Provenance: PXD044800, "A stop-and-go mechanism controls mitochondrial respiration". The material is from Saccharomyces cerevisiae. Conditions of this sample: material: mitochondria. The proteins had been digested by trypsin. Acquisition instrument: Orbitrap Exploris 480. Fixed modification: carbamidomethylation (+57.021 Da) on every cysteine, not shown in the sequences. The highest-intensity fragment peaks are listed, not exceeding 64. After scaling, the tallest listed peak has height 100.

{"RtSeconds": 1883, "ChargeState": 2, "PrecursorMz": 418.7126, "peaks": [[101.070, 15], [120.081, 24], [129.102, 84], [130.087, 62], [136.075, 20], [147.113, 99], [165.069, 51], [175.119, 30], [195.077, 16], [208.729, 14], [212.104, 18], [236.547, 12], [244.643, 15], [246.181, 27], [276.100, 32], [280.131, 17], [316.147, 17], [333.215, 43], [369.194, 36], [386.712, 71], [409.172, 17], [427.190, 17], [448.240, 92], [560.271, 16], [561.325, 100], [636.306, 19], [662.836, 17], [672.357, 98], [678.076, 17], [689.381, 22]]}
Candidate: M[Oxidation]QIDSVK (high, 99%)
Formula: C34H61N9O13S
Calculated monoisotopic mass: 835.4110 Da
Matched intensity: 68%
Backbone bonds with an ion: 6 of 6
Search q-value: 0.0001
Fragment assignments:
101.070 → immonium Q
129.102 → y(1)-H2O
130.087 → y(1)-NH3
147.113 → y(1)
212.104 → b(2)-CH4SO
246.181 → y(2)
276.100 → b(2)
333.215 → y(3)
386.712 → precursor-CH4SO²⁺
448.240 → y(4)
561.325 → y(5)
672.357 → y(6)-NH3
689.381 → y(6)